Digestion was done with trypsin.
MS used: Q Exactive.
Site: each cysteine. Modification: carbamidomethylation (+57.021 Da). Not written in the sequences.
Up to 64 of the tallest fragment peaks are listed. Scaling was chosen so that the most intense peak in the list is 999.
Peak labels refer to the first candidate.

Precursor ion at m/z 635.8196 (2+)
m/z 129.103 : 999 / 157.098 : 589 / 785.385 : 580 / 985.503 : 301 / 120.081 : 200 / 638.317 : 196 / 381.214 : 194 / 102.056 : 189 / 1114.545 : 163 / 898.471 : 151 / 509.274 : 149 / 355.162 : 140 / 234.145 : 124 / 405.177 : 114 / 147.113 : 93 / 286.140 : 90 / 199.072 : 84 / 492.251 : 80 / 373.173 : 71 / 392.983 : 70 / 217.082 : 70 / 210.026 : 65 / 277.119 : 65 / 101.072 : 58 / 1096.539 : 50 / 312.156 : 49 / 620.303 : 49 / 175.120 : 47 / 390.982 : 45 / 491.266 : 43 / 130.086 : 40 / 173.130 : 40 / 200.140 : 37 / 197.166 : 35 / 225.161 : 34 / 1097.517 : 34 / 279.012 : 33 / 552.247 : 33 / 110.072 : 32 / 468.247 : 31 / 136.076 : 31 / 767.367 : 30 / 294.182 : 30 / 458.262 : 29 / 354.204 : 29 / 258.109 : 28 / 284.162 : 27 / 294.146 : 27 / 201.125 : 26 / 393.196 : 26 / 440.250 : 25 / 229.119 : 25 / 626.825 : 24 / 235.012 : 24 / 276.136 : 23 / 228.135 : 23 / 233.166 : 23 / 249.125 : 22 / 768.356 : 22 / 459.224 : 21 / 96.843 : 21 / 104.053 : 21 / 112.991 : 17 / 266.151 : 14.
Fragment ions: 129.103 [a_2], 157.098 [b_2], 785.385 [y_6], 985.503 [y_8], 120.081 [imm(F)], 638.317 [y_5], 381.214 [y_3], 102.056 [imm(E)], 1114.545 [y_9], 898.471 [y_7], 509.274 [y_4], 355.162 [b_4-H2O], 234.145 [y_2], 405.177 [int FEQ], 147.113 [y_1], 286.140 [b_3], 199.072 [int ES-H2O], 492.251 [y_4-NH3], 373.173 [b_4], 217.082 [int ES], 277.119 [int FE], 101.072 [imm(Q)], 1096.539 [y_9-H2O], 620.303 [y_5-H2O], 491.266 [y_4-H2O], 130.086 [y_1-NH3], 173.130 [int SI-CO], 1097.517 [y_9-NH3], 552.247 [int FEQF], 468.247 [b_5-H2O], 258.109 [int EQ], 201.125 [int SI], 393.196 [y_6++], 229.119 [int VE], 276.136 [int QF], 249.125 [int FE-CO], 768.356 [y_6-NH3]
Best candidate: GVESIFEQFSK
Confidence in the match: 0.99
Modifications: none; Formula: C58H87N13O19; Precursor mass error: +0.4 ppm; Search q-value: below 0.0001; Neutral mass: 1269.625 Da; Residues whose order the peaks leave open: G1-V2